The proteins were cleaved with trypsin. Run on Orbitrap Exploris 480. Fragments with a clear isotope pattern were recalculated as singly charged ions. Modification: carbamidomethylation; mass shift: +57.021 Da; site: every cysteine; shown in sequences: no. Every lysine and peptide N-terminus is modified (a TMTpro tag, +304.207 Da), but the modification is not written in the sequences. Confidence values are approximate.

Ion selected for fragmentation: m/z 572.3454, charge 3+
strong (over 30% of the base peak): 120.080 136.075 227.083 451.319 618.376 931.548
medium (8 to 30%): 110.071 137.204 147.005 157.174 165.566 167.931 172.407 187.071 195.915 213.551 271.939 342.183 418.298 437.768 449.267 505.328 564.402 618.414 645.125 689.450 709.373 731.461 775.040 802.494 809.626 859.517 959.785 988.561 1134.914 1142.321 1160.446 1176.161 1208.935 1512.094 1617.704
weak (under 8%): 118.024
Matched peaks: 136.075 [imm(Y)] | 418.298 [b1] | 451.319 [y1] | 564.402 [y2] | 618.376 [b3] | 731.461 [b4] | 802.494 [b5] | 859.517 [b6] | 988.561 [b7]
Peptide matches: {"LAEIAGEYLK": 0.99}
Elemental formula: C67[13C]14H133N13[15N]4O22; Calculated monoisotopic mass: 1714.0162 Da; Precursor error: -1.1 ppm; Intensity explained: 35%; Observed mass: 1714.014 Da; Residues whose order the peaks leave open: A2-E3